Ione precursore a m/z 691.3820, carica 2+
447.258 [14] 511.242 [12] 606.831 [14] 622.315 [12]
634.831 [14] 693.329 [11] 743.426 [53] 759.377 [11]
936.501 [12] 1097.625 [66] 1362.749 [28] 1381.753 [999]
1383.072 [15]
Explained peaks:
1097.625  y10
743.426  y7
936.501  b9
511.242  b5
622.315  b6-NH3
Candidate: LGNPEKPISPTTK
Estimated confidence: probable
Mods: none
Theoretical neutral mass: 1380.7613 Da
Error: -8.6 ppm
Bond coverage: 4 of 12
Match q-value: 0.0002
Source protein: AAA+ ATPase domain-containing protein (PDIGIT_LOCUS481, A0A9W4U323)
Location: 251-263
Residues the ladder does not order: L1-N3, P4-E5, P7-S9, P10-K13

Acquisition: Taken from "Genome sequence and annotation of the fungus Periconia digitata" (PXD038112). The analysed material came from Periconia digitata. Experimental condition: strain: Y3 (CNCM I-4278); material: mycelium. Proteins were proteolysed with trypsin. Source instrument: timsTOF Pro.